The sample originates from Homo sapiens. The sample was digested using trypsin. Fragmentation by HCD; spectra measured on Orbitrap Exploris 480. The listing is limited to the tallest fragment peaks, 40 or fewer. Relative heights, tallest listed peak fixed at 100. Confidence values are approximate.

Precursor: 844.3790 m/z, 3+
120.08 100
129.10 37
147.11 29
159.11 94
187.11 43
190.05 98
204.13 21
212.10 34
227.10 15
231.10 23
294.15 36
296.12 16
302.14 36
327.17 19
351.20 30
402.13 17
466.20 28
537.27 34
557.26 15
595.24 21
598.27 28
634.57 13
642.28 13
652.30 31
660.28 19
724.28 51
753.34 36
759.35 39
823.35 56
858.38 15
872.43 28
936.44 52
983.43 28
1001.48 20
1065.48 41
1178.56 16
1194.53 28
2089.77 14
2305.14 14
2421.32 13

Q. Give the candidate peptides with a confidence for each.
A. SVDPTQTEYQGM[Oxidation]IEIVEEGDM[Oxidation]K (confident, 99%)

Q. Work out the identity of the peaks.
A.
  129.10 y(1)-H2O
  147.11 y(1)
  159.11 a(2)
  187.11 b(2)
  294.15 y(2)
  302.14 b(3)
  327.17 internal PTQ
  466.20 y(4)
  557.26 internal PTQTE
  595.24 y(5)
  660.28 y(6)-CH4SO
  724.28 y(6)
  759.35 y(7)-CH4SO
  823.35 y(7)
  858.38 b(8)
  872.43 y(8)-CH4SO
  936.44 y(8)
  1001.48 y(9)-CH4SO
  1065.48 y(9)
  1178.56 y(10)